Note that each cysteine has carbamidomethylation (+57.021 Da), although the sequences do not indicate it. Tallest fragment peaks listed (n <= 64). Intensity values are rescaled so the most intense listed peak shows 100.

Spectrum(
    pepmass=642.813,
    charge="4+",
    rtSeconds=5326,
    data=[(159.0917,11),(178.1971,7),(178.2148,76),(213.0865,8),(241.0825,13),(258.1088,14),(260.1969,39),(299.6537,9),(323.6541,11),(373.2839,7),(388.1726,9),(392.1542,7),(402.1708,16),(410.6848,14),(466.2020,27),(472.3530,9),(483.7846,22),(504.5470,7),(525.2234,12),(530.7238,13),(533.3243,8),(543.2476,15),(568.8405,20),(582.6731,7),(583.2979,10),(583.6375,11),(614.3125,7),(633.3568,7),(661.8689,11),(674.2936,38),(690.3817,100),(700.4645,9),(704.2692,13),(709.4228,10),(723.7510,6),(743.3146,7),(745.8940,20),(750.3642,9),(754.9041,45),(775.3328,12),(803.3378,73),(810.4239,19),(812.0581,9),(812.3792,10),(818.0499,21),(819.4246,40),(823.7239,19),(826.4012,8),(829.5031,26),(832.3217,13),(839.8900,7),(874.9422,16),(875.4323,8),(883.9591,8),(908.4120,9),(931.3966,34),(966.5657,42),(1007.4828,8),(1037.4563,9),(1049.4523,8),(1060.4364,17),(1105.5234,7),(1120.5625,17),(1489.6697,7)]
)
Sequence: VGDRDMEQEEGGEAVHEVEVIIK (confident)
Monoisotopic mass: 2567.2173 Da
Explained intensity: 62%
Bond coverage: 17 of 22
Order not fixed by the main ion series: G2-D5, V18-E19, I22-K23
Fragment ions: int. EQ = 258.11; y2 = 260.20; y3 = 373.28; b7²⁺ = 402.17; b8²⁺ = 466.20; y4 = 472.35; y8²⁺ = 483.78; b9²⁺ = 530.72; y9²⁺ = 533.32; b5 = 543.25; y10²⁺ = 568.84; y11²⁺ = 633.36; y12²⁺ = 661.87; b6 = 674.29; y13²⁺ = 690.38; y6 = 700.46; y14-H2O²⁺ = 745.89; y14²⁺ = 754.90; b7 = 803.34; y15-H2O²⁺ = 810.42; y15²⁺ = 819.42; y22³⁺ = 823.72; y7 = 829.50; y16-NH3²⁺ = 874.94; b8 = 931.40; y8 = 966.57; b9 = 1060.44

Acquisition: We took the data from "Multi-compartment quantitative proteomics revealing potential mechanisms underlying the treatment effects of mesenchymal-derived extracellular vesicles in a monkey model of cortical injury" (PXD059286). Origin (species): Macaca mulatta. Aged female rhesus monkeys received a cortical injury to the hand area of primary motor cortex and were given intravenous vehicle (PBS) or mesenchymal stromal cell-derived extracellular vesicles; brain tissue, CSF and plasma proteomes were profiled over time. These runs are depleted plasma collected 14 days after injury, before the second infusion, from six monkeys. High Select depletion of abundant plasma proteins, detergent-cocktail extraction, precipitation and on-pellet trypsin digestion (SEPOD); nano-LC on 65 cm CSH C18 column, 180 min gradient, Orbitrap Fusion Lumos DDA, 240k MS1, HCD MS2 in Orbitrap. Experimental condition: material: depleted plasma; health: cortical injury of primary motor cortex; time: 14 days after injury (before second infusion). Digestion protease: trypsin. These are HCD spectra acquired on Orbitrap Fusion Lumos.